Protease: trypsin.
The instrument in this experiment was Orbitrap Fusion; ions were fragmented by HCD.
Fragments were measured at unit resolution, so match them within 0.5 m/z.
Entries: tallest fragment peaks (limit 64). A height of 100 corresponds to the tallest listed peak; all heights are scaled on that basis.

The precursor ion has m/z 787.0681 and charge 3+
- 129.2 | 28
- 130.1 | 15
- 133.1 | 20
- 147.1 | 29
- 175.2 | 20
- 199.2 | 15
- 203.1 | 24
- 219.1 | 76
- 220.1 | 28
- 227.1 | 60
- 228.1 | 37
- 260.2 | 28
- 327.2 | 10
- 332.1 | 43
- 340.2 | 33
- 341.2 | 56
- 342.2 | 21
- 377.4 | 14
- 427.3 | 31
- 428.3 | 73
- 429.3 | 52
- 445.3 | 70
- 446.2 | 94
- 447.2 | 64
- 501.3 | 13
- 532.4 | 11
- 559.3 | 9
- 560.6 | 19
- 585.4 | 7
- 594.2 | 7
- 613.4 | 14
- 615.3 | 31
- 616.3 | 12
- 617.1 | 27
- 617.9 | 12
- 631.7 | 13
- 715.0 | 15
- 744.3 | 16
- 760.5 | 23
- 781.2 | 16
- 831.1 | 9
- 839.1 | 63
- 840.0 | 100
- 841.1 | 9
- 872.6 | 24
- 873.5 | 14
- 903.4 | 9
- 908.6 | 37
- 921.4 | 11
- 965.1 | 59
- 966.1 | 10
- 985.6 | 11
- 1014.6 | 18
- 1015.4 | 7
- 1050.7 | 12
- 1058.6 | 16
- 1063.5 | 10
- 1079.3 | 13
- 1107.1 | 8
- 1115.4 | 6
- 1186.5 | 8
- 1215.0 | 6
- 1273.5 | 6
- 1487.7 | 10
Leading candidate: SDEVLSDRVNASTLKEPEEIK (very strong)
Mods: none | Chemical formula: C99H167N27O39 | Calculated mass: 2358.1914 Da | Error: -3.8 ppm | Cleavages seen: 14 of 20 | Order not fixed by the main ion series: S1-D2, S6-N10
Fragment matches: 129.2 -> y1-H2O, 147.1 -> y1, 203.1 -> b2, 260.2 -> y2, 332.1 -> b3, 501.3 -> b9++ or y4-NH3, 594.2 -> b11++, 615.3 -> y5, 616.3 -> y5 13C, 744.3 -> y6, 781.2 -> prec-H2O+++, 872.6 -> y7, 873.5 -> y7 13C, 908.6 -> y16++, 921.4 -> b17++, 965.1 -> y17++, 985.6 -> y8, 1014.6 -> y18++, 1050.7 -> b19++, 1079.3 -> y19++, 1107.1 -> b20++, 1115.4 -> b10, 1186.5 -> b11, 1273.5 -> b12, 1487.7 -> b14